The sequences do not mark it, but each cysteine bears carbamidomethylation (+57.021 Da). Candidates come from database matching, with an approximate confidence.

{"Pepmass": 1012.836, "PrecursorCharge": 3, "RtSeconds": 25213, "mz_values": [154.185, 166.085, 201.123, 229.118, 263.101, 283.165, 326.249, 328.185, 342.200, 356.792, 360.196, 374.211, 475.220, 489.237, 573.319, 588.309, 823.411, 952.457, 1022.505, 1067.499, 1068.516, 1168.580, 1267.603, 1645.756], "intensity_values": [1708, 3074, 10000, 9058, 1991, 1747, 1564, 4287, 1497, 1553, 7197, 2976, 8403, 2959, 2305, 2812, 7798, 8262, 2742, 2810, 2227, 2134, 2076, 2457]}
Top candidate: DLVM(+15.99)LLYETALLSSGFSLDEPQTHANR
Assignment confidence: 0.90
Competing matches: -
Mods: oxidation on M4; Chemical formula: C133H210N34O45S; Theoretical neutral mass: 3035.4910 Da; Bonds covered: 12 of 26; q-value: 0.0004; From protein: Hsp90 (TRIADDRAFT_57068, B3S0J1)
Fragment assignments: {"a2": 201.123, "b2": 229.118, "b3": 328.185, "y3": 360.196, "internal M(+15.99)LL": 374.211, "b4": 475.220, "b5": 588.309, "y7": 823.411, "y8": 952.457, "y19²⁺": 1022.505, "y9": 1067.499, "y21²⁺": 1168.580, "y11": 1267.603, "y15": 1645.756}

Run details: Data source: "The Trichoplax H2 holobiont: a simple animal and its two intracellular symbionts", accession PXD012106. The sample originates from Trichoplax sp. H2. Peptides were generated by digestion with trypsin. Spectra from Q Exactive, fragmentation method HCD.